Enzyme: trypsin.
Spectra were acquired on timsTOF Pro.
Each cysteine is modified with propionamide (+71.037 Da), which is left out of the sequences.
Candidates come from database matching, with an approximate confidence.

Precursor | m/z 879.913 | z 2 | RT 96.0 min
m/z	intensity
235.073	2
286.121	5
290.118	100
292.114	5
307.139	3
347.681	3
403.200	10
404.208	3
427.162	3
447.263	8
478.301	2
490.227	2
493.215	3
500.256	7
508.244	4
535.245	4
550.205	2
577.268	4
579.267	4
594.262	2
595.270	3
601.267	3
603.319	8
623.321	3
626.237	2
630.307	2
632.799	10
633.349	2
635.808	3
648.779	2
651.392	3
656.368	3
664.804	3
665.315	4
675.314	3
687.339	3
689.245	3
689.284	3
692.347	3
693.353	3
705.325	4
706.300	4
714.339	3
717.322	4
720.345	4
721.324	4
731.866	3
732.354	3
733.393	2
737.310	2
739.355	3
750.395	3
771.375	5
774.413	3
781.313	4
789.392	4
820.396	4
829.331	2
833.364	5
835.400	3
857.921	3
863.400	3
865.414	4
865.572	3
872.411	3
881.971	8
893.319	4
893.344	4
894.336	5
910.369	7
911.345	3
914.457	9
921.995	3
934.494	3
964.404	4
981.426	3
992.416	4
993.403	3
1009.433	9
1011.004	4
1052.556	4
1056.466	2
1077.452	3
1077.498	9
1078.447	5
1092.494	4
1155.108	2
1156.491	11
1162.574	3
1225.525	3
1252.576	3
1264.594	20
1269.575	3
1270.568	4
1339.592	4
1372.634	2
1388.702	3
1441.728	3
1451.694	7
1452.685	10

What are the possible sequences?
* GM[Oxidation]YGIENEVFLSLPC | very strong

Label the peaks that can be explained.
290.118	y2
403.200	y3
447.263	int(VFLS)
490.227	y4
603.319	y5
717.322	b7-CH4SO
750.395	y6
781.313	b7
893.344	b8-NH3
910.369	b8
992.416	b9-NH3
1009.433	b9
1092.494	b10-CH4SO
1156.491	b10
1252.576	b11-NH3
1269.575	b11
1270.568	b11 isotope
1339.592	b12-NH3
1451.694	b13-H2O
1452.685	b13-NH3

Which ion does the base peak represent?
That peak, m/z 290.118, is y2: the last 2 residues (PC), charge 1+.

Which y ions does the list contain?
y2, y3, y4, y5 and y6.